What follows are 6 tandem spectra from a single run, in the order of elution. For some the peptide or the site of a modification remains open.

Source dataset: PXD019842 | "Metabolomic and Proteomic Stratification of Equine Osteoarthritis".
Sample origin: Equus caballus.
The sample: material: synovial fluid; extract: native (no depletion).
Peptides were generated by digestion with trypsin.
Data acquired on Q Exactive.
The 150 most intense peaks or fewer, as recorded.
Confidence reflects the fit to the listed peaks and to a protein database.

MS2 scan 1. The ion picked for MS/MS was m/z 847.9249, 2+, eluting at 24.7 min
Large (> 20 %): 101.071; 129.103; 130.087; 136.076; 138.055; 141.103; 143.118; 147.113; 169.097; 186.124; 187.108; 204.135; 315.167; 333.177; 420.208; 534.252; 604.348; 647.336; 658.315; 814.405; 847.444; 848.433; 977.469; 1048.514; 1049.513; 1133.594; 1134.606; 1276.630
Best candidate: LRSEGDGVYALNSE(cam)K
Match probability: 60%
Competing matches: LRSEGDGVYALNSEK(cam), 15%; another sequence or form, 25%
These differ only in where the modification sits.
Fragment matches, assuming the first:
ion	m/z
y_1-H2O	129.103
y_1-NH3	130.087
immonium Y	136.076
y_1	147.113
y_2-H2O	315.167
y_2	333.177
y_3	420.208
y_4	534.252
y_5	647.336
b_6	658.315
b_8	814.405
b_9	977.469
b_10	1048.514
b_10 isotope	1049.513

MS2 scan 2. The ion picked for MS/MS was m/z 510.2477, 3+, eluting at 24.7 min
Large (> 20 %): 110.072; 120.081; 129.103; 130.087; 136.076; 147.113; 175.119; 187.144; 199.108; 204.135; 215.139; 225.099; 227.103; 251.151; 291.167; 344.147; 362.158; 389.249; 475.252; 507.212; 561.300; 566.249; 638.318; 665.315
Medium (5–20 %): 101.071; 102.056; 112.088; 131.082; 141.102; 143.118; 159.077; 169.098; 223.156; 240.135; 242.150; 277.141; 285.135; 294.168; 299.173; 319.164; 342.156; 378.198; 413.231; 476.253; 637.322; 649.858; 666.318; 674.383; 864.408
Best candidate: SHHFGVPEYPSSGK
Match probability: 99%
Order not shown by the fragments: S1-H2, F4-G5, P7-E8
Fragment matches:
ion	m/z
immonium E	102.056
immonium H	110.072
immonium F	120.081
y_1-H2O	129.103
y_1-NH3	130.087
immonium Y	136.076
y_1	147.113
PE-CO internal	199.108
y_2	204.135
b_2	225.099
PE internal	227.103
HF internal	285.135
y_3	291.167
HFG internal	342.156
b_3-H2O	344.147
b_3	362.158
y_4	378.198
y_5	475.252
y_5 isotope	476.253
b_5	566.249
a_6	637.322
y_6	638.318
b_6	665.315
b_6 isotope	666.318
y_8	864.408

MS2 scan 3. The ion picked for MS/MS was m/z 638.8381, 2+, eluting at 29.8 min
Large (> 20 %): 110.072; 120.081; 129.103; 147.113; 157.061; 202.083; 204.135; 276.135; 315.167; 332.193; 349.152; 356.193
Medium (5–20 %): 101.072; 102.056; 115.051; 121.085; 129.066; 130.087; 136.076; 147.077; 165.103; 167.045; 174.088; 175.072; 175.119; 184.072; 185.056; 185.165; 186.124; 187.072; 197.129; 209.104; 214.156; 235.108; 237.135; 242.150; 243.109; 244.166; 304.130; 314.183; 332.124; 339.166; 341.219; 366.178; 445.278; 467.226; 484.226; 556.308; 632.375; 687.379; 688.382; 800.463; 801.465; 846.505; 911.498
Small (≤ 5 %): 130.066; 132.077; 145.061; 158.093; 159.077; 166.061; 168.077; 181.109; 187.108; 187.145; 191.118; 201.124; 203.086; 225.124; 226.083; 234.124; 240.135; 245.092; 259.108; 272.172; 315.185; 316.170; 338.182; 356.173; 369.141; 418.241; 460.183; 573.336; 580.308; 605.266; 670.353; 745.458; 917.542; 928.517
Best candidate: SNFQLNQLQGK
Match probability: 99%
Order not shown by the fragments: S1-N2
Fragment matches:
ion	m/z
immonium Q	101.072
immonium F	120.081
immonium F isotope	121.085
y_1-H2O	129.103
y_1-NH3	130.087
y_1	147.113
a_2	174.088
b_2-H2O	184.072
b_2-NH3	185.056
y_2-H2O	186.124
y_2-NH3	187.108
b_2	202.083
b_2 isotope	203.086
y_2	204.135
QL-CO internal	214.156
QL internal	242.150
NQ internal	243.109
FQ internal	276.135
y_3-H2O	314.183
y_3-NH3	315.167
y_3-H2O isotope	315.185
y_3-NH3 isotope	316.170
b_3-NH3	332.124
y_3	332.193
b_3	349.152
QLN internal	356.193
y_4	445.278
b_4-NH3	460.183
y_5-NH3	556.308
y_5	573.336
y_6-NH3	670.353
y_6	687.379
y_6 isotope	688.382
y_7	800.463
y_7 isotope	801.465
y_8-NH3	911.498
y_8	928.517

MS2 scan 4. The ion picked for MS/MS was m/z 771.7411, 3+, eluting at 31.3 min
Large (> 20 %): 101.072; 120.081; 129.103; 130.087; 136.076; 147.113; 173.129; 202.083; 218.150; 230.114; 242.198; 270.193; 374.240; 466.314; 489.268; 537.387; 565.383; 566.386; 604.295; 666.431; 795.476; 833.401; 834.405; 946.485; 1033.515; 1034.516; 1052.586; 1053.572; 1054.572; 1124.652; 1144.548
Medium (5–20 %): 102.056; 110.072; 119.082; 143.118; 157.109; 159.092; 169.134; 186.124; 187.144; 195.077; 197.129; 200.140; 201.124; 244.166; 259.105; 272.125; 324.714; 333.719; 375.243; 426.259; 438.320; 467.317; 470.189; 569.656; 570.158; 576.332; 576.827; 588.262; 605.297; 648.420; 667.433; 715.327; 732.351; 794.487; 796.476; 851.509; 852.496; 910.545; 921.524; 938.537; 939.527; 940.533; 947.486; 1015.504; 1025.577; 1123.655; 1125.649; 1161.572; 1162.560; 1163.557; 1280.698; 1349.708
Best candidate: RIPVVTQGSNVQ(deam)SLTQDDGVAK
Match probability: 45%
Competing matches: RIPVVTQGSN(deam)VQSLTQDDGVAK, 30%; RIPVVTQ(deam)GSNVQSLTQDDGVAK, 15%
These differ only in where the modification sits.
Source protein: Complement C3 (C3, A0A9L0RG95)
Fragment matches, assuming the first:
ion	m/z
immonium Q	101.072
y_1-H2O	129.103
y_1-NH3	130.087
y_1	147.113
PV-CO internal	169.134
PV internal	197.129
y_2-H2O	200.140
y_2-NH3	201.124
SN internal	202.083
y_2	218.150
TQ internal	230.114
a_2	242.198
GSN internal	259.105
b_2	270.193
DGV internal	272.125
b_6-H2O++	324.714
b_6++	333.719
y_4	374.240
y_4 isotope	375.243
b_8++	426.259
a_4	438.320
b_4	466.314
b_4 isotope	467.317
y_5	489.268
a_5	537.387
b_5	565.383
b_5 isotope	566.386
b_11++	576.332
y_6	604.295
y_6 isotope	605.297
b_6-H2O	648.420
b_6	666.431
b_6 isotope	667.433
y_7-NH3	715.327
y_7	732.351
b_7	794.487
y_8	833.401
y_8 isotope	834.405
b_8	851.509
a_9	910.545
b_9-NH3	921.524
b_9	938.537
y_9	946.485
y_9 isotope	947.486
y_10-H2O	1015.504
y_10	1033.515
y_10 isotope	1034.516
b_10	1052.586
y_11-H2O	1144.548
y_11	1162.560
y_11 isotope	1163.557
b_12	1280.698
b_13-H2O	1349.708

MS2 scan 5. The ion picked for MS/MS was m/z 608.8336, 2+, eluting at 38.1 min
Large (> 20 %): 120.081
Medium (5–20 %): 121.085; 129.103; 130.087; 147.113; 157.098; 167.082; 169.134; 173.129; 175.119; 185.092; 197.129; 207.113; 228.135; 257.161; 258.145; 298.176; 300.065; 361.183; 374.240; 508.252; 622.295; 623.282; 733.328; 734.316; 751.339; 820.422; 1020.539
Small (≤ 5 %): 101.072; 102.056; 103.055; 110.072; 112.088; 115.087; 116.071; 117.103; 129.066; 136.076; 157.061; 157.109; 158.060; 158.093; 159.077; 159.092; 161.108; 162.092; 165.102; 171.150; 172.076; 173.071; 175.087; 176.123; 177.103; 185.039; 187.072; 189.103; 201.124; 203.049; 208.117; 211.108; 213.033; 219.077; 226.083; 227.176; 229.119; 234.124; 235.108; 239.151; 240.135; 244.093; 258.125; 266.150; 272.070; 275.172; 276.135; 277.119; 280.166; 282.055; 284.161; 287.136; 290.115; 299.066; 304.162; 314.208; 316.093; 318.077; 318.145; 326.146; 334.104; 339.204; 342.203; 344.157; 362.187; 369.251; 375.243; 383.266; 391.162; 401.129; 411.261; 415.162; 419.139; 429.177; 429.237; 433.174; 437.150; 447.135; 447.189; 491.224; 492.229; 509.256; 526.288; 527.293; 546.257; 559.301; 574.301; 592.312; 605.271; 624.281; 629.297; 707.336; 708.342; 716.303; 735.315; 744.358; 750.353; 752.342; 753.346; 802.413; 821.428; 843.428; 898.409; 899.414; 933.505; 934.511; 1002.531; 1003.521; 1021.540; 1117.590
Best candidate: VPSILDW(diox)VQK
Match probability: 90%
Source protein: Haptoglobin (LOC100067869, F6XWM5) | Order not shown by the fragments: none
Fragment matches:
ion	m/z
immonium Q	101.072
y_1-H2O	129.103
y_1-NH3	130.087
y_1	147.113
immonium W	159.092
a_2	169.134
b_2	197.129
y_2-H2O	257.161
y_2-NH3	258.145
b_3-H2O	266.150
y_2	275.172
b_3	284.161
y_3	374.240
y_3 isotope	375.243
y_9++	559.301
y_4-H2O	574.301
y_4	592.312
y_5	707.336
y_5 isotope	708.342
y_6-H2O	802.413
y_6	820.422
y_6 isotope	821.428
b_7	843.428
y_7	933.505
y_7 isotope	934.511
y_8-H2O	1002.531
y_8	1020.539
y_8 isotope	1021.540
y_9	1117.590

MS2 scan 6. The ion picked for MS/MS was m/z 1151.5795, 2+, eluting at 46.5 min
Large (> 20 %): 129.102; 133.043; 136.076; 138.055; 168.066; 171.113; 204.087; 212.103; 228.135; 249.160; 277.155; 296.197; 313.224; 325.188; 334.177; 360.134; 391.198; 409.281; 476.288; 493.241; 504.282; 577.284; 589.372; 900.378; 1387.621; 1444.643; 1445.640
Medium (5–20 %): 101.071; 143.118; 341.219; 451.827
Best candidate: GLGLYLIQGPNLYC(cam)YSDVEK
Match probability: 90%
Source protein: Hemopexin (HPX, F6X1I8) | Order not shown by the fragments: G1-L2, L6-Q8, P10-Y13, C14-Y15, S16-K20
Fragment matches:
ion	m/z
immonium Q	101.071
y_1-H2O	129.102
immonium C(cam)	133.043
immonium Y	136.076
a_2	143.118
b_2	171.113
b_3	228.135
a_4	313.224
PNL internal	325.188
GLY internal	334.177
b_4	341.219
NLY internal	391.198
a_5	476.288
b_5	504.282
y_5	577.284
y_7	900.378
y_11	1387.621
y_12	1444.643
y_12 isotope	1445.640